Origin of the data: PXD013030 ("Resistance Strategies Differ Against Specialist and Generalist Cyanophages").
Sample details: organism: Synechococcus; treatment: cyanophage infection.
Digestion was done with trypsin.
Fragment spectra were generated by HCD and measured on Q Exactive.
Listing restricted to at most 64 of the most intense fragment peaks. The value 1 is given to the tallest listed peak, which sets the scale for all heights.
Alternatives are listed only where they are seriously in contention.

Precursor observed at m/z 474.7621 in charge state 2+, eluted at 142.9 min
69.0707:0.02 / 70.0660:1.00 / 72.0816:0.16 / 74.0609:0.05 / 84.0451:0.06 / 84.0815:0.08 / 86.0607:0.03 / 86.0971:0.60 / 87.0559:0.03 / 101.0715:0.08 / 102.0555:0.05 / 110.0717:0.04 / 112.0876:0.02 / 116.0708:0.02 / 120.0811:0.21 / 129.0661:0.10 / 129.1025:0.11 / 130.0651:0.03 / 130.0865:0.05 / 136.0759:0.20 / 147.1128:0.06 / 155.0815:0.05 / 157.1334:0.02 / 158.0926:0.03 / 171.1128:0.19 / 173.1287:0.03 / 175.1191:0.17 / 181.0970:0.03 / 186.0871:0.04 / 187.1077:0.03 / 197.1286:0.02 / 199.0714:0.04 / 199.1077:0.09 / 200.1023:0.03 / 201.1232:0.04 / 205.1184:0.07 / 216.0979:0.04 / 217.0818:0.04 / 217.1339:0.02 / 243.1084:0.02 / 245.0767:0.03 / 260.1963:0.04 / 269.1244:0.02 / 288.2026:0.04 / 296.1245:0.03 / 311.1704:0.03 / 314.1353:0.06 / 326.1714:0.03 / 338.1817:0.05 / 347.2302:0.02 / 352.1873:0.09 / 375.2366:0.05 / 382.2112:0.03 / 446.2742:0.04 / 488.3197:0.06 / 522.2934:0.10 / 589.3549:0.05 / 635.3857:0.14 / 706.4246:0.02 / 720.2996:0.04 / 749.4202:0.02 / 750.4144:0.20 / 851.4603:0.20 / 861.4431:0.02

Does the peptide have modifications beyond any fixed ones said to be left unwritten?
No, nothing to report.

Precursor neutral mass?
Multiplying (m/z − 1.00728) by 2 gives a neutral mass of 947.510 Da.

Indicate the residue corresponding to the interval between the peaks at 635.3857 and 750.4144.
Measured gap 115.0287 versus residue mass 115.0269: a match to aspartate (D).

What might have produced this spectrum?
- PTDFLSIR (prob. 0.99)

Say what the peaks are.
y1+ 175.12, y2+ 288.20, y3+ 375.24, y4+ 488.32, y5+ 635.39, y6+ 750.41, y7+ 851.46, b2+ 199.11, b3+ 314.14, y1-NH3+ 158.09, b2-H2O+ 181.10, b3-H2O+ 296.12, a2+ 171.11, int LS-CO 173.13, int TD-H2O 199.07, int LS 201.12, int TD 217.08, imm(P) 70.07, imm(T) 74.06, imm(L/I) 86.10, imm(R-NH3) 112.09, imm(F) 120.08

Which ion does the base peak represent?
The peak at m/z 70.0660 belongs to imm(P), i.e. the immonium ion of proline.